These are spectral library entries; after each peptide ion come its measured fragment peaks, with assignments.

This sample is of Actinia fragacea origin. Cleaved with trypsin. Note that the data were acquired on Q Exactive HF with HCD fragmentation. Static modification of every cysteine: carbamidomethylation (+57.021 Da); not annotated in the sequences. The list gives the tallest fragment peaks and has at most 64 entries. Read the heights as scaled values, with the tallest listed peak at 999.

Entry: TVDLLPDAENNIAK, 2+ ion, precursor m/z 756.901
• 101.072 — 58
• 107.940 — 43
• 110.072 — 53
• 120.081 — 98
• 129.103 — 198 [y1-H2O]
• 130.087 — 89 [y1-NH3]
• 136.076 — 103
• 147.077 — 41
• 147.113 — 123 [y1]
• 159.092 — 165
• 173.129 — 419 [a2]
• 185.165 — 239
• 199.181 — 42 [internal-LL-CO]
• 201.124 — 400 [b2]
• 213.160 — 97
• 215.140 — 59
• 227.176 — 50 [internal-LL]
• 229.119 — 163 [internal-DL]
• 230.078 — 92
• 244.129 — 39
• 260.197 — 75
• 269.107 — 55
• 284.124 — 46 [internal-PDA]
• 298.140 — 42 [b3-H2O]
• 316.151 — 857 [b3]
• 328.187 — 65 [internal-VDL]
• 329.147 — 76
• 342.202 — 47 [internal-DLL]
• 347.229 — 47
• 382.192 — 72
• 384.213 — 47
• 388.162 — 64
• 401.240 — 201 [a4]
• 411.224 — 90 [b4-H2O]
• 413.166 — 46 [internal-PDAE]
• 425.240 — 130
• 429.235 — 320 [b4]
• 445.277 — 47 [y4]
• 486.243 — 55 [y9²⁺]
• 524.310 — 78 [b5-H2O]
• 542.317 — 44 [b5]
• 559.320 — 75 [y5]
• 611.340 — 47
• 624.226 — 74
• 641.253 — 94 [internal-PDAENN]
• 726.341 — 41
• 737.309 — 89
• 754.337 — 123
• 759.400 — 116 [y7]
• 808.343 — 50
• 825.372 — 48
• 874.425 — 59 [y8]
• 925.497 — 73
• 937.464 — 157
• 954.449 — 57 [y9-NH3]
• 971.479 — 999 [y9]
• 1029.999 — 42
• 1053.564 — 49
• 1058.461 — 54
• 1084.563 — 98 [y10]
• 1100.526 — 102
• 1154.598 — 43
• 1269.637 — 59
• 1312.672 — 77 [y12]
Confidence: 0.98